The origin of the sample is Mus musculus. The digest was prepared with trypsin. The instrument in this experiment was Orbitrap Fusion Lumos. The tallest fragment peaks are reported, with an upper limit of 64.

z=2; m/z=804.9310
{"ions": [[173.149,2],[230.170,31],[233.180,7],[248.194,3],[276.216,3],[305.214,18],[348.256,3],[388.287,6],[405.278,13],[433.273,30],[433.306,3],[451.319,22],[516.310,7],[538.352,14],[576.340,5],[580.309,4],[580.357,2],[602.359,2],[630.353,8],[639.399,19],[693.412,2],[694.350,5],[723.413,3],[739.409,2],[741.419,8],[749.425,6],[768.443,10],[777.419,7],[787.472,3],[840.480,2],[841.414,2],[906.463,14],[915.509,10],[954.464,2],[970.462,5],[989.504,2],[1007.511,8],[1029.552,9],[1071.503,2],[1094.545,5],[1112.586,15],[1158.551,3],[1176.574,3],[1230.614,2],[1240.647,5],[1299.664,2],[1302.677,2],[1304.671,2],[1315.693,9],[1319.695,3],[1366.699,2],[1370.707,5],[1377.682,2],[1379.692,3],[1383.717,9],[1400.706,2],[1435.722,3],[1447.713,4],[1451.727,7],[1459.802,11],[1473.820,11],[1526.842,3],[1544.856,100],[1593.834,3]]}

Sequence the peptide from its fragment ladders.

Precursor m/z = 804.9310, charge = 2+, neutral mass = 1607.847 Da.

y ions, from the C-terminus, starting at water plus a proton (19.018):
y1 451.319: +432.301 = K(+304.21)
y2 538.352: +87.033 = S
y3 639.399: +101.047 = T
y4 768.443: +129.044 = E
y5 915.509: +147.066 = F
y6 1029.552: +114.043 = N
The whole peptide (MH+) lies 579.30 above the last y ion, matching tentatively M(+15.99) + Q, after taking off the terminal +304.21, order unknown

b ions, from the N-terminus, starting at a proton (1.007):
b1 433.273: +432.266 = Q with the terminal +304.21
b2 580.309: +147.036 = M(+15.99)
b3 694.350: +114.041 = N
b4 841.414: +147.064 = F
b5 970.462: +129.048 = E
b6 1071.503: +101.041 = T
b7 1158.551: +87.048 = S
From the last b ion to the whole peptide (MH+, less water): 432.29 = K(+304.21)

[+304.2071]-QM[+15.9949]NFETSK[+304.2071] matches; calculated mass 1607.847 Da.

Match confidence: 99%
Marked peaks:
intact tag: 305.214
a1+: 405.278
b1+: 433.273
y1-H2O+: 433.306
y1+: 451.319
b2-CH4SO+: 516.310
y2+: 538.352
b2+: 580.309
b3-CH4SO+: 630.353
y3+: 639.399
b3+: 694.350
y4+: 768.443
b4-CH4SO+: 777.419
b4+: 841.414
b5-CH4SO+: 906.463
y5+: 915.509
b5+: 970.462
b6-CH4SO+: 1007.511
y6+: 1029.552
b6+: 1071.503
b7-CH4SO+: 1094.545
y7-CH4SO+: 1112.586
b7+: 1158.551